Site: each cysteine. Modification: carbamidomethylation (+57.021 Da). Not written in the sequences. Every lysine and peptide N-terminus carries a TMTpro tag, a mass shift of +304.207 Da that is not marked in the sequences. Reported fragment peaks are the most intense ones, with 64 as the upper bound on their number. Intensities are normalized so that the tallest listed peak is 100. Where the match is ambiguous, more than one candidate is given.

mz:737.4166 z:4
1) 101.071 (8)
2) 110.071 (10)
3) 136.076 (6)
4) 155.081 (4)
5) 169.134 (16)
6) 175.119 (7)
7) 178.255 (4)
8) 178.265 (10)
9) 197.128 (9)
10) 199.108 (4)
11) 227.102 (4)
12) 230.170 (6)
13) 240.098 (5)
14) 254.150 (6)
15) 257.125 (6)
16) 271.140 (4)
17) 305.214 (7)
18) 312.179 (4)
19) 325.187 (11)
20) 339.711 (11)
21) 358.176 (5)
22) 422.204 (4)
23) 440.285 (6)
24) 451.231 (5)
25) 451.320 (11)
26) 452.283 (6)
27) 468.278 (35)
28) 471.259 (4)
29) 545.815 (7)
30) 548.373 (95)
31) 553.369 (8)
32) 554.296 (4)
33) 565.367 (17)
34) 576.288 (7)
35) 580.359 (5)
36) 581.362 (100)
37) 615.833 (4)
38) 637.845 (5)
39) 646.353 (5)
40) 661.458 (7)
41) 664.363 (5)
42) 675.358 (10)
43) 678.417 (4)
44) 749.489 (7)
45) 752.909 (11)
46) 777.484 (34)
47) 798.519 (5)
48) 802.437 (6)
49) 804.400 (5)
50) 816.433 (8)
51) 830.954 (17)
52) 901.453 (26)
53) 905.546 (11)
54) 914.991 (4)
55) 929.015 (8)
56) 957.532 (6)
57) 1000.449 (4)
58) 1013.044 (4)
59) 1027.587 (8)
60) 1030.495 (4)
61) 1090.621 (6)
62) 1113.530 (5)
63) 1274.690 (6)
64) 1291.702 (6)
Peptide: YIPVQQGPVGVNVTYGGDHIPK (99%)
PTMs: only the fixed ones; Molecular formula: C123[13C]14H214N30[15N]4O37; Precursor mass error: +3.8 ppm; Bonds covered: 16 of 21; Protein match: Filamin-A (Flna, Q8BTM8); Protein's organism: Mus musculus; Residues the ladder does not order: P8-V9, N12-V13, T14-Y15, G16-D18
Ion assignments: 101.07 = imm(Q), 110.07 = imm(H), 136.08 = imm(Y), 155.08 = internal GP, 169.13 = internal PV-CO, 197.13 = internal PV, 254.15 = internal GPV, 257.13 = internal QQ, 271.14 = internal GVN, 305.21 = tag ion, 325.19 = internal PVQ, 440.29 = a(1), 451.32 = y(1), 468.28 = b(1), 548.37 = y(2), 553.37 = a(2), 581.36 = b(2), 637.85 = y(9)-NH3²⁺, 646.35 = y(9)²⁺, 661.46 = y(3), 678.42 = b(3), 749.49 = a(4), 752.91 = y(11)²⁺, 777.48 = b(4), 798.52 = y(4), 802.44 = y(12)²⁺, 830.95 = y(13)²⁺, 905.55 = b(5), 929.02 = y(15)²⁺, 957.53 = y(16)²⁺, 1013.04 = y(17)-NH3²⁺, 1027.59 = y(7), 1090.62 = b(7), 1291.70 = y(9)
Likely co-fragmented peptide: FIPPNYHTPPYLTAEPEVTYHR [z=4] - 175.12 = y(1), 312.18 = y(2), 565.37 = b(2), 576.29 = y(4), 675.36 = y(5), 804.40 = y(6), 901.45 = y(7), 1030.50 = y(8), 1274.69 = b(8)

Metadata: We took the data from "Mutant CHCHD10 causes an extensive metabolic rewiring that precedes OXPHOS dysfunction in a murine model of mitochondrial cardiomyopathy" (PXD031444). Sample source (organism): Mus musculus. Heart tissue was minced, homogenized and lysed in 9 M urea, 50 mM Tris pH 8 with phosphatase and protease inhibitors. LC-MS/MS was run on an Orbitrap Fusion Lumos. Conditions of this sample: material: heart. The sample was digested using trypsin. Which instrument and fragmentation? Orbitrap Fusion Lumos and HCD.